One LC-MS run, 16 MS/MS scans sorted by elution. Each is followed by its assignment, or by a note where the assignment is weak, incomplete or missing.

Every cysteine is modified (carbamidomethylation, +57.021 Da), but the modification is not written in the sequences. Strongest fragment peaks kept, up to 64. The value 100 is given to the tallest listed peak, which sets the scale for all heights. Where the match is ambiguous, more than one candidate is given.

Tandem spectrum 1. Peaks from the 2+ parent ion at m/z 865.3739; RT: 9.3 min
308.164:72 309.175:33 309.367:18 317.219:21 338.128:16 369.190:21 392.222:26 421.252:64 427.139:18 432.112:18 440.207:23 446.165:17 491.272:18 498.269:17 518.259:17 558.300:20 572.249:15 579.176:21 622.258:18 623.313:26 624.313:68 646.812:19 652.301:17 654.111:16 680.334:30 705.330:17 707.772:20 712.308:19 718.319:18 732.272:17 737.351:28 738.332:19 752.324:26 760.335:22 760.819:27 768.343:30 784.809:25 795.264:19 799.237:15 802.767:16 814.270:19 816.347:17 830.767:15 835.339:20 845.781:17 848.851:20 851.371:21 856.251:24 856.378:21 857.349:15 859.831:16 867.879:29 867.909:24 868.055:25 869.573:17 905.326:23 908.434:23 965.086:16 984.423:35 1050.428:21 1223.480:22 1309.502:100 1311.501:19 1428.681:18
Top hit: GHIISDGGCSCPGDVAK
Estimated probability: 0.90
Mods: only the fixed ones | Bond coverage: 7 of 16 | Precursor neutral mass: 1728.733 Da | Residues the ladder does not order: G1-H2, S5-D6, C9-S10, C11-D14, V15-K17
Peak annotations: 317.219 -> y3 +VAK | 1050.428 -> y10 | 1309.502 -> y13 +SDG | 768.343 -> y15(2+) +II | 421.252 -> b4 | 623.313 -> b6 +SD | 680.334 -> b7 +G | 737.351 -> b8 +G | 369.190 -> b8(2+) | 984.423 -> b10 +CS | 816.347 -> y8-17 | 1223.480 -> b12-18 | 856.378 -> parent-18(2+)

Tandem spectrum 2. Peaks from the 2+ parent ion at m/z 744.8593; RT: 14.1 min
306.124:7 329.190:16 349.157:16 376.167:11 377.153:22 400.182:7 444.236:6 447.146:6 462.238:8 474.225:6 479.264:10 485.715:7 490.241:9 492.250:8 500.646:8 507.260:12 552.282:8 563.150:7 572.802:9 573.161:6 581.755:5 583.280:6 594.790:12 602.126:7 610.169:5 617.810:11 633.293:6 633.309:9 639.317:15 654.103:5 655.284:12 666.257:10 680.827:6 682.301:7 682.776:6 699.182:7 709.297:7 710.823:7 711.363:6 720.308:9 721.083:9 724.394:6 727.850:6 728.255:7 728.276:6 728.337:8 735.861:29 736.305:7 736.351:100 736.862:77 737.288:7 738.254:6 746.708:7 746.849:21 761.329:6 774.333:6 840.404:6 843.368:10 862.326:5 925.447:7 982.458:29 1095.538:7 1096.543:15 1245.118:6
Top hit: QAGHLGSQAFYPGR
Estimated probability: 0.90
Mods: none | Bond coverage: 7 of 13 | Precursor neutral mass: 1487.704 Da | Residues the ladder does not order: A2-H4, S7-A9, P12-R14
Peak annotations: 329.190 -> y3 +PGR | 492.250 -> y4 +Y | 639.317 -> y5 +F | 925.447 -> y8 +SQA | 982.458 -> y9 +G | 1095.538 -> y10 +L | 680.827 -> y13(2+) +AGH | 507.260 -> b5 | 376.167 -> b4-18 | 377.153 -> b4-17 | 490.241 -> b5-17 | 633.309 -> b7-18 | 479.264 -> a5 | 735.861 -> parent-18(2+) | 736.351 -> parent-17(2+)

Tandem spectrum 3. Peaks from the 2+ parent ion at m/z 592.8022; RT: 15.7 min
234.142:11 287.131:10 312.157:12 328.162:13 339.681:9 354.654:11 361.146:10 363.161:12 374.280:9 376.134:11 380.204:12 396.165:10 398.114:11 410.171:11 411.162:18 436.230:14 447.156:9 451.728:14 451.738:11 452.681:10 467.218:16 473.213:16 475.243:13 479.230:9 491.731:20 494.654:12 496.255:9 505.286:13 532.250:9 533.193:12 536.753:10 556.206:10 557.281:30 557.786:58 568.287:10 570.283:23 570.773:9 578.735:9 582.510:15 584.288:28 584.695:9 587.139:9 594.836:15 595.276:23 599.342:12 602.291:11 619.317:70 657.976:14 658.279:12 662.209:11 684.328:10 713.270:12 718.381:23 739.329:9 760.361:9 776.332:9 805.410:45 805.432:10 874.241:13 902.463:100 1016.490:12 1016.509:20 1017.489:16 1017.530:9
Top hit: APNPSVSQAWK
Estimated probability: 0.99
Mods: none | Bond coverage: 6 of 10 | Precursor neutral mass: 1183.590 Da | Residues the ladder does not order: S7-K11
Peak annotations: 619.317 -> y5 | 718.381 -> y6 +V | 805.410 -> y7 +S | 902.463 -> y8 +P | 451.738 -> y8(2+) | 1016.509 -> y9 +N | 557.281 -> y10(2+) +P | 467.218 -> b5 | 602.291 -> y5-17 | 363.161 -> b4-17 | 584.288 -> parent-17(2+) | 287.131 -> SQA internal | 473.213 -> SQAW internal | 570.283 -> PSVSQA internal

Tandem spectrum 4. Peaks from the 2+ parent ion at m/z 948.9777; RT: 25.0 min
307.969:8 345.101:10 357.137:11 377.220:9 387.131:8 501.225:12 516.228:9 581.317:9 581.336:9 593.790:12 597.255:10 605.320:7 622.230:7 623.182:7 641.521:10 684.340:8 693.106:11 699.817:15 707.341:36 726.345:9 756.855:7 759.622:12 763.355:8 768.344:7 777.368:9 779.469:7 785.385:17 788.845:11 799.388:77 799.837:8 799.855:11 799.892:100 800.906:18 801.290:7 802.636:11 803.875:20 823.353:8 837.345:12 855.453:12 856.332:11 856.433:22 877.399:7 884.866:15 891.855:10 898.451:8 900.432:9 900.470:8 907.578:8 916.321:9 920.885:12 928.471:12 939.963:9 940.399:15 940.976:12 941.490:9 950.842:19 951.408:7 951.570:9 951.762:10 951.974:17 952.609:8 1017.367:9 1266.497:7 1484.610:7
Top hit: SVIPSPTTTDLTHQNTGK
Estimated probability: 0.90
Mods: none | Bond coverage: 6 of 17 | Precursor neutral mass: 1895.941 Da | Residues the ladder does not order: S1-I3, P4-S5, T7-D10, H13-K18
Peak annotations: 684.340 -> y6 | 785.385 -> y7 +T | 898.451 -> y8 +L | 707.341 -> y13(2+) | 799.388 -> y15(2+) +PS | 581.336 -> b6 | 768.344 -> y7-17 | 939.963 -> parent-18(2+) | 799.892 -> y15(2+)+i

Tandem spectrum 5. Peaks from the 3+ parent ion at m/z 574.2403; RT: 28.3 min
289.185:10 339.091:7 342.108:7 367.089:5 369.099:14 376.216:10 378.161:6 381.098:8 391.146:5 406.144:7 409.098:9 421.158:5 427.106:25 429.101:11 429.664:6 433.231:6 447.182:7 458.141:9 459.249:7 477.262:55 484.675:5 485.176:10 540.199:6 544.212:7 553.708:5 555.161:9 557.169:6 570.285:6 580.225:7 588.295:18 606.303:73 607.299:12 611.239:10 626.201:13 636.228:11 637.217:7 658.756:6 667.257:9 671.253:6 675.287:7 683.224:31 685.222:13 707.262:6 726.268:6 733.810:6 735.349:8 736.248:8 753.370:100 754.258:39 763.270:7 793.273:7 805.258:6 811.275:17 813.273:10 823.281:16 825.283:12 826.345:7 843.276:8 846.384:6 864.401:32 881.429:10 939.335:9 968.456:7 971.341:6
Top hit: EQLQAESM[+15.9949]SCDPPGR
Estimated probability: 0.60
Precursor neutral mass: 1719.699 Da
Peak annotations: 570.285 -> b5 | 667.257 -> y12-17(2+)

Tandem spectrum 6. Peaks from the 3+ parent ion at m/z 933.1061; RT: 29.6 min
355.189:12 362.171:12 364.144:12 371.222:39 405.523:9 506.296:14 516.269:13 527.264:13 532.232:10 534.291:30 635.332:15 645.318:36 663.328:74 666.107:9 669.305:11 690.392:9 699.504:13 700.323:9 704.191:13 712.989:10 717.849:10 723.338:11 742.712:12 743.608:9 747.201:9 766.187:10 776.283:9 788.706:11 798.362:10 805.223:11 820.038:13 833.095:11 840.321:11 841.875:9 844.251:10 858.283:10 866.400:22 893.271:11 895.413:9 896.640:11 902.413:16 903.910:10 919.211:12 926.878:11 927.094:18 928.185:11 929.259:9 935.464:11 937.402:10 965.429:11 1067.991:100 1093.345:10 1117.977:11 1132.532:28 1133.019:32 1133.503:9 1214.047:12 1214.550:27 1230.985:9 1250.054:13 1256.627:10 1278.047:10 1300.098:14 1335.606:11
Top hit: ISVAYEPVDQTTGTPTATSTSYSQHR
Estimated probability: 0.60
Precursor neutral mass: 2796.296 Da
Peak annotations: 527.264 -> y4 | 965.429 -> y8 | 1335.606 -> y12 | 1067.991 -> y20(2+) | 1132.532 -> y21(2+) +E | 1214.047 -> y22(2+) +Y | 866.400 -> y24(3+) +VA | 895.413 -> y25(3+) +S | 371.222 -> b4 | 534.291 -> b5 +Y | 663.328 -> b6 +E | 903.910 -> y17-17(2+) | 516.269 -> b5-18 | 645.318 -> b6-18 | 635.332 -> a6 | 927.094 -> parent-18(3+) | 364.144 -> AYE internal | 1214.550 -> y22(2+)+i

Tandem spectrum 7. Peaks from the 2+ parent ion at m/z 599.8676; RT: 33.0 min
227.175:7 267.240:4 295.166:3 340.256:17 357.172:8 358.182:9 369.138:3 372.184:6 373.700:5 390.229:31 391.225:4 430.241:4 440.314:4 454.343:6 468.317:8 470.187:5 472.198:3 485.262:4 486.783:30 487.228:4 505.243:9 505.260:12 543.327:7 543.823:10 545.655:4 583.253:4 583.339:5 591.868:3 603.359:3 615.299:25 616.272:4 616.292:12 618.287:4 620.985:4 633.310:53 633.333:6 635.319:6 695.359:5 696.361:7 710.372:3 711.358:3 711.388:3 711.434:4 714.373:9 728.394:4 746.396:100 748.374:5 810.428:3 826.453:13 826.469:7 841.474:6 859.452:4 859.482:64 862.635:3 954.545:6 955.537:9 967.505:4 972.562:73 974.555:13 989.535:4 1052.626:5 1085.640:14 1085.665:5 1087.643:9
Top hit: LLLLLQDKDK
Estimated probability: 0.99
Mods: none | Bond coverage: 8 of 9 | Precursor neutral mass: 1197.721 Da | Residues the ladder does not order: K8-D9
Peak annotations: 390.229 -> y3 +KDK | 505.260 -> y4 +D | 633.310 -> y5 +Q | 746.396 -> y6 +L | 373.700 -> y6(2+) | 859.482 -> y7 +L | 430.241 -> y7(2+) | 972.562 -> y8 +L | 486.783 -> y8(2+) | 1085.665 -> y9 +L | 543.327 -> y9(2+) | 227.175 -> b2 +LL | 340.256 -> b3 +L | 1052.626 -> b9 | 615.299 -> y5-18 | 616.292 -> y5-17 | 728.394 -> y6-18 | 841.474 -> y7-18 | 954.545 -> y8-18 | 955.537 -> y8-17 | 357.172 -> LQD internal | 372.184 -> QDK internal

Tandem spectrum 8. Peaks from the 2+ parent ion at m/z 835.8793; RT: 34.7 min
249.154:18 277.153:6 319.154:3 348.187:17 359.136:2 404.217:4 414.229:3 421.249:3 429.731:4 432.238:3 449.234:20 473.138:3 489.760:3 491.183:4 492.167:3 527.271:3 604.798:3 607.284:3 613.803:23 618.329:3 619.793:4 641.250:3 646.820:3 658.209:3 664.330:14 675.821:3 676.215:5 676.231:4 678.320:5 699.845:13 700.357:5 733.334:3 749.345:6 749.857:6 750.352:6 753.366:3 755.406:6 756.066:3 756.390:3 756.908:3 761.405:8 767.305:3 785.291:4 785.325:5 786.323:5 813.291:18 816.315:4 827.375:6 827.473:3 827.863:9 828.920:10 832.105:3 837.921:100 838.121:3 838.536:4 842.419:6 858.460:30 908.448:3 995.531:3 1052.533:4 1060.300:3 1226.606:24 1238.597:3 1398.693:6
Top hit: [+42.0106]-MMQGEGHPSASLIDR
Estimated probability: 0.90
Mods: acetylation on the N-terminus | Bond coverage: 6 of 14 | Precursor neutral mass: 1669.744 Da | Residues the ladder does not order: M2-Q3, G4-E5, S9-R15
Peak annotations: 761.405 -> y7 | 858.460 -> y8 +P | 429.731 -> y8(2+) | 1052.533 -> y10 +GH | 1238.597 -> y12 +GE | 749.345 -> y14(2+) +MQ | 676.231 -> b6 | 813.291 -> b7 +H | 785.291 -> a7

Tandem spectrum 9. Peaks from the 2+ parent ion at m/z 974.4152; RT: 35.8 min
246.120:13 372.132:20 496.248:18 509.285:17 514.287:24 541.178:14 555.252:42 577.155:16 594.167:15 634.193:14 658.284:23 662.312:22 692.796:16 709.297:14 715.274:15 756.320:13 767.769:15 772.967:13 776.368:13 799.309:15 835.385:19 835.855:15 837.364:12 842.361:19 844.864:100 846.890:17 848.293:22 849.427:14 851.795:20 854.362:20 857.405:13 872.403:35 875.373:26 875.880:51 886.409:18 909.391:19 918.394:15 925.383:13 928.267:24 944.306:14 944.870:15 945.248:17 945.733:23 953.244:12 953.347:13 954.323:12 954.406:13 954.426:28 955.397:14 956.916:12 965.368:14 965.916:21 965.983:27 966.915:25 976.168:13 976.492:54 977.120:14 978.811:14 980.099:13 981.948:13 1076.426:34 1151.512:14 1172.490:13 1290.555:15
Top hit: VCPATETIYNDEFCTK
Estimated probability: 0.90
Mods: only the fixed ones | Bond coverage: 5 of 15 | Precursor neutral mass: 1946.816 Da | Residues the ladder does not order: V1-C2, P3-E6, T7-I8, Y9-N10, D11-E12, F13-K16
Peak annotations: 555.252 -> y4 | 799.309 -> y6 +DE | 1076.426 -> y8 +YN | 1290.555 -> y10 +TI | 844.864 -> y14(2+) | 658.284 -> b6 | 872.403 -> b8 +TI | 1172.490 -> y9-17 | 835.855 -> y14-18(2+) | 965.916 -> parent-17(2+)

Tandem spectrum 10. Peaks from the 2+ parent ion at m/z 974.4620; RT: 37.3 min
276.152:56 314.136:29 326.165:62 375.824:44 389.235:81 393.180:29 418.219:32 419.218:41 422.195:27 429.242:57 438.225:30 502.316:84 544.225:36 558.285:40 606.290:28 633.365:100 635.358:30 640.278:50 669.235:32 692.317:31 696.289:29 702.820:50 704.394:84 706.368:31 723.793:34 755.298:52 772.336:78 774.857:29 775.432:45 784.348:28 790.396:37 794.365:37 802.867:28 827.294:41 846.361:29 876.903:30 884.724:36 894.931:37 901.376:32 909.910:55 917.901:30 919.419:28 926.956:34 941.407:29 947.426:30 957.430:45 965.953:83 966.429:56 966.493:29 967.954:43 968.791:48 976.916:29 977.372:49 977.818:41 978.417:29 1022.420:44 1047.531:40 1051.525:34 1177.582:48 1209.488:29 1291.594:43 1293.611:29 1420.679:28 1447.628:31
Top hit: LTEGQQDEASNAAMLLEK
Estimated probability: 0.99
Mods: none | Bond coverage: 11 of 17 | Precursor neutral mass: 1946.909 Da | Residues the ladder does not order: T2-E3, G4-Q6, A9-N11, E17-K18
Peak annotations: 276.152 -> y2 +EK | 389.235 -> y3 +L | 502.316 -> y4 +L | 633.365 -> y5 +M | 704.394 -> y6 +A | 775.432 -> y7 +A | 1047.531 -> y10 +ASN | 1291.594 -> y12 +DE | 802.867 -> y15(2+) +GQQ | 917.901 -> y17(2+) +TE | 772.336 -> b7 | 901.376 -> b8 +E | 794.365 -> y15-17(2+) | 326.165 -> b3-18 | 640.278 -> b6-17 | 755.298 -> b7-17 | 965.953 -> parent-17(2+)

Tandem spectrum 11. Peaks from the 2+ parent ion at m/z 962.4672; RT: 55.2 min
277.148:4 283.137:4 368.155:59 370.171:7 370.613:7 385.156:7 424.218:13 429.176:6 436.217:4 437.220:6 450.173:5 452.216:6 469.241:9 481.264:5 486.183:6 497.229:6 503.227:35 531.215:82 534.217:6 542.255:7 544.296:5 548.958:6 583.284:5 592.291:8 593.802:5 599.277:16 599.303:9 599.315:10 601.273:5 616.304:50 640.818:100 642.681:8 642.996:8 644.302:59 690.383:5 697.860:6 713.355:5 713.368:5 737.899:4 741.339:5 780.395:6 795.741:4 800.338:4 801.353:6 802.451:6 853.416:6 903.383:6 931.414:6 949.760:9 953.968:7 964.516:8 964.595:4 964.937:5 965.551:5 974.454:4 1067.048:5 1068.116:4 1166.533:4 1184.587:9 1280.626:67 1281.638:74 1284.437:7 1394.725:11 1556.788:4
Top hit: GYFYIPPLATHTICDR
Estimated probability: 0.90
Mods: only the fixed ones | Bond coverage: 6 of 15 | Precursor neutral mass: 1922.920 Da | Residues the ladder does not order: G1-F3, P7-T10, H11-I13, C14-R16
Peak annotations: 450.173 -> y3 +CDR | 801.353 -> y6 +HTI | 592.291 -> y10(2+) | 1280.626 -> y11 +P | 640.818 -> y11(2+) | 1556.788 -> y13 +YI | 368.155 -> b3 +GYF | 531.215 -> b4 +Y | 644.302 -> b5 +I | 741.339 -> b6 +P | 737.899 -> b13(2+) | 1166.533 -> y10-17 | 583.284 -> y10-18(2+) | 503.227 -> a4 | 616.304 -> a5 | 713.355 -> a6 | 953.968 -> parent-17(2+) | 424.218 -> FYI internal | 1281.638 -> y11+i

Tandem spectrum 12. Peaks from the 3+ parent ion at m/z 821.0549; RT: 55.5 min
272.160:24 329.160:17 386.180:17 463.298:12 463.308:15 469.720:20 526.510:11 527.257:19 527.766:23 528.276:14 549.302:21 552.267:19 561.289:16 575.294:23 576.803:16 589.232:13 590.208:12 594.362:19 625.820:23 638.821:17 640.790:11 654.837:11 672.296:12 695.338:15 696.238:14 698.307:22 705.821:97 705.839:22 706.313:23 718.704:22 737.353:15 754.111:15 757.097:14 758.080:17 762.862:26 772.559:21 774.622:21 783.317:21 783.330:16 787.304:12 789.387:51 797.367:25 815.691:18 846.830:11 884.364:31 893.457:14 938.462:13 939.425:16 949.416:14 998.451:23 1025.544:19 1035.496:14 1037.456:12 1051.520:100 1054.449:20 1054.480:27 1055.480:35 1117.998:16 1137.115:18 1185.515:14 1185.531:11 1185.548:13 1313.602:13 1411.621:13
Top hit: LIHVNCSNLPQMGITNFEDMK
Estimated probability: 0.90
Mods: only the fixed ones | Bond coverage: 9 of 20 | Precursor neutral mass: 2460.143 Da | Residues the ladder does not order: H3-V4, N5-N8, G13-I14, N16-K21
Peak annotations: 783.330 -> y6 | 884.364 -> y7 +T | 1054.480 -> y9 +GI | 1185.531 -> y10 +M | 1313.602 -> y11 +Q | 705.821 -> y12(2+) +P | 1117.998 -> y19(2+) | 463.298 -> b4 | 938.462 -> b8 | 469.720 -> b8(2+) | 1051.520 -> b9 +L | 638.821 -> b11(2+) +PQ | 789.387 -> b14(2+) +MGI | 1037.456 -> y9-17 | 695.338 -> b12-18(2+) | 272.160 -> GIT internal | 1055.480 -> y9+i

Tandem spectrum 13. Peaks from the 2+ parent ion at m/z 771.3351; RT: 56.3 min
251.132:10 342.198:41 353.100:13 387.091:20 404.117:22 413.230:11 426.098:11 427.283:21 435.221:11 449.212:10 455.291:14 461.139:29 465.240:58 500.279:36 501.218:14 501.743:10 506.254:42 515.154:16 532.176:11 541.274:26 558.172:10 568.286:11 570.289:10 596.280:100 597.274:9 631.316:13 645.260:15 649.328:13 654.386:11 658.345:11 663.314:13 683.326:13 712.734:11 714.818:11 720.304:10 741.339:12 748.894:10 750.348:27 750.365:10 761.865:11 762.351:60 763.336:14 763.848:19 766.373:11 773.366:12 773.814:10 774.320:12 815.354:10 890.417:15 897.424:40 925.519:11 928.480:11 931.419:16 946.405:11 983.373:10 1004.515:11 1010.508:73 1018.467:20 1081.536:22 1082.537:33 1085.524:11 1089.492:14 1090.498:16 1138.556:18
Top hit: DCQQLAM[+15.9949]LYNNR
Estimated probability: 0.90
Mods: oxidation on M7 | Bond coverage: 3 of 11 | Precursor neutral mass: 1540.656 Da | Residues the ladder does not order: D1-Q3, A6-R12
Peak annotations: 897.424 -> y7 | 449.212 -> y7(2+) | 1010.508 -> y8 +L | 1138.556 -> y9 +Q | 404.117 -> b3 +DCQ | 532.176 -> b4 +Q | 645.260 -> b5 +L | 387.091 -> b3-17 | 515.154 -> b4-17

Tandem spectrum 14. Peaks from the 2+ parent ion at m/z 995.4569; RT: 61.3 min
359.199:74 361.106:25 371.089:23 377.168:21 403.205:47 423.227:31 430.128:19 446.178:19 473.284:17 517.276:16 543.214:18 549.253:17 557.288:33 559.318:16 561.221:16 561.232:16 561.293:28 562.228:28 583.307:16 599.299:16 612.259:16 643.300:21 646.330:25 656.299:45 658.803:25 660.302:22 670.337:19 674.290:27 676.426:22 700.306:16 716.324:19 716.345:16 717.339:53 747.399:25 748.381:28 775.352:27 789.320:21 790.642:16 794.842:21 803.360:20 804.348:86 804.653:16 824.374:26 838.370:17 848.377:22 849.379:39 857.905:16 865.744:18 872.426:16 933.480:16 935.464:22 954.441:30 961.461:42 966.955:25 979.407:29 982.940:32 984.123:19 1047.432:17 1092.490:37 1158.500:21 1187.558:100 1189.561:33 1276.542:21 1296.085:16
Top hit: DMNLSLEPEIMPAATDSR
Estimated probability: 0.90
Mods: none | Bond coverage: 10 of 17 | Precursor neutral mass: 1988.899 Da | Residues the ladder does not order: D1-M2, L4-S5, P8-E9, P12-A13, A14-T15, D16-R18
Peak annotations: 377.168 -> y3 +DSR | 549.253 -> y5 +AT | 717.339 -> y7 +PA | 848.377 -> y8 +M | 961.461 -> y9 +I | 1187.558 -> y11 +PE | 658.803 -> y12(2+) +E | 872.426 -> y16(2+) | 361.106 -> b3 +DMN | 561.232 -> b5 +LS | 803.360 -> b7 +LE | 700.306 -> y7-17 | 543.214 -> b5-18 | 656.299 -> b6-18 | 775.352 -> a7

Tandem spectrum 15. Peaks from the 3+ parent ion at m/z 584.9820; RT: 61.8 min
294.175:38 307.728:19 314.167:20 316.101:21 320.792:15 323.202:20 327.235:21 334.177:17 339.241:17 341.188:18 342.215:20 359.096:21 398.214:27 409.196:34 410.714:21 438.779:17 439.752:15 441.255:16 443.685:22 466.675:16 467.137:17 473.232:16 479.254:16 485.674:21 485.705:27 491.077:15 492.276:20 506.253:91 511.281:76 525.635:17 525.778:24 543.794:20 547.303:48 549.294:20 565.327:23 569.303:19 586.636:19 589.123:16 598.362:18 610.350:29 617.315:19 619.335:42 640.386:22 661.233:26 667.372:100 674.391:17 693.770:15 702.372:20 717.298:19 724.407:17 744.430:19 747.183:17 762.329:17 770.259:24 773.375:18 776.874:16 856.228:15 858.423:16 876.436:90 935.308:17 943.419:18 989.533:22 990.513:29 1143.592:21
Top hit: SPAIAAVGPIEQLPDFK
Estimated probability: 0.90
Mods: none | Bond coverage: 9 of 16 | Precursor neutral mass: 1751.924 Da | Residues the ladder does not order: S1-A6, E11-Q12, F16-K17
Peak annotations: 294.175 -> y2 +FK | 409.196 -> y3 +D | 506.253 -> y4 +P | 619.335 -> y5 +L | 876.436 -> y7 +EQ | 989.533 -> y8 +I | 543.794 -> y9(2+) +P | 1143.592 -> y10 +G | 511.281 -> b6 | 610.350 -> b7 +V | 667.372 -> b8 +G | 858.423 -> y7-18 | 473.232 -> LPDF internal

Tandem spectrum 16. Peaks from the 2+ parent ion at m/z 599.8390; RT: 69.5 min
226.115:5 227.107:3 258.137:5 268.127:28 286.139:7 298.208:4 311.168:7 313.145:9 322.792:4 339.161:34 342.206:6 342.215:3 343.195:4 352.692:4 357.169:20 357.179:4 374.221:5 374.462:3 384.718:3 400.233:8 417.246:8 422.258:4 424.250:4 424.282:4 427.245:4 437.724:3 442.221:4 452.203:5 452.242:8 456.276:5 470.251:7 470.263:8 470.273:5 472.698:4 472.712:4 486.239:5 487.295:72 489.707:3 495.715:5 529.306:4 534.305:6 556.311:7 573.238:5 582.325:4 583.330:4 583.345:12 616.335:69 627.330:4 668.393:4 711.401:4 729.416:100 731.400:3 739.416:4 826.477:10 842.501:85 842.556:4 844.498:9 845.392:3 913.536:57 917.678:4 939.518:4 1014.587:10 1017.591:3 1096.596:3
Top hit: [+42.0106]-AATALLEAGLAR
Estimated probability: 0.99
Mods: acetylation on the N-terminus | Bond coverage: 6 of 11 | Precursor neutral mass: 1197.663 Da | Residues the ladder does not order: A1-A2, A8-R12
Peak annotations: 487.295 -> y5 | 616.335 -> y6 +E | 729.416 -> y7 +L | 842.501 -> y8 +L | 913.536 -> y9 +A | 1014.587 -> y10 +T | 286.139 -> b3 +[+42.0106]-AAT | 357.179 -> b4 +A | 470.263 -> b5 +L | 583.345 -> b6 +L | 342.215 -> y3-17 | 470.273 -> y5-17 | 711.401 -> y7-18 | 534.305 -> y11-18(2+) | 268.127 -> b3-18 | 339.161 -> b4-18 | 452.242 -> b5-18 | 298.208 -> ALL internal

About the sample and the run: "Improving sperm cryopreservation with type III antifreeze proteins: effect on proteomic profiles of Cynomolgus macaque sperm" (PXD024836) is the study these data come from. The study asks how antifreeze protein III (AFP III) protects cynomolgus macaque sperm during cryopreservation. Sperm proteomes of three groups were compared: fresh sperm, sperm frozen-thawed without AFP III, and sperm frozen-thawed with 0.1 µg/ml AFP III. Peptides were produced with trypsin as the protease. Measurements were performed with timsTOF Pro as the instrument.